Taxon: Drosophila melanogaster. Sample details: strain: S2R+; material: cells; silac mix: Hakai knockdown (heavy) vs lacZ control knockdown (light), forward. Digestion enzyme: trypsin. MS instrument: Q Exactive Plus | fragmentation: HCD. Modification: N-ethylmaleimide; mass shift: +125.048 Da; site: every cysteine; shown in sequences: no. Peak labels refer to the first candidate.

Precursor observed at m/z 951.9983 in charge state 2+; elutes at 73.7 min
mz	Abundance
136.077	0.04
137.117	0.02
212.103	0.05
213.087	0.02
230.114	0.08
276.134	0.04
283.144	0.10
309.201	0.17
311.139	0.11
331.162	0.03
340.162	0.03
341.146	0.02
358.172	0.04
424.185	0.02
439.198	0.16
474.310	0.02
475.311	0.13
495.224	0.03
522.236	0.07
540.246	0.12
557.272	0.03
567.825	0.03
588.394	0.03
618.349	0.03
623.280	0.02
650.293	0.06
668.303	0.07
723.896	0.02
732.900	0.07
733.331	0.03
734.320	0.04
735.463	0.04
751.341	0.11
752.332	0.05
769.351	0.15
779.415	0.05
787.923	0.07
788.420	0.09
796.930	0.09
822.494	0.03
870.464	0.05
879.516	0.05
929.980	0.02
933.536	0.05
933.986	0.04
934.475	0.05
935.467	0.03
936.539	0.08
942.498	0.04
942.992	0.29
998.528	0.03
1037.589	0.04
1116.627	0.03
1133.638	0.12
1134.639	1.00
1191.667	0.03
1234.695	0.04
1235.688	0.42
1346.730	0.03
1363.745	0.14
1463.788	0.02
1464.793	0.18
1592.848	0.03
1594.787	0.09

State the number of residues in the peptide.
It contains 17 residues.

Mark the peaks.
309.20 = y3 +PGK[Label:13C(6)15N(2)], 475.31 = y4 +R[Label:13C(6)15N(4)], 588.39 = y5 +I, 735.46 = y6 +F, 822.49 = y7 +S, 879.52 = y8 +G, 936.54 = y9 +G, 1037.59 = y10 +T, 1134.64 = y11 +P, 567.83 = y11++, 1235.69 = y12 +T, 618.35 = y12++, 1363.75 = y13 +Q, 1464.79 = y14 +T, 732.90 = y14++, 1592.85 = y15 +Q, 796.93 = y15++, 870.46 = y16++ +F, 311.14 = b2 +YF, 439.20 = b3 +Q, 540.25 = b4 +T, 668.30 = b5 +Q, 769.35 = b6 +T, 1594.79 = b14, 137.12 = y1-H2O, 1116.63 = y11-H2O, 1346.73 = y13-NH3, 723.90 = y14-H2O++, 787.92 = y15-H2O++, 788.42 = y15-NH3++, 522.24 = b4-H2O, 650.29 = b5-H2O, 751.34 = b6-H2O, 752.33 = b6-NH3, 283.14 = a2, 942.99 = parent-H2O++, 212.10 = int QT-H2O, 230.11 = int QT, 276.13 = int FQ, 331.16 = int TQT, 340.16 = int QTQ-H2O, 358.17 = int QTQ, 136.08 = Imm-Y

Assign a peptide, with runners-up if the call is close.
YFQTQTPTGGSFIR[Label:13C(6)15N(4)]PGK[Label:13C(6)15N(2)]
Probability: 99%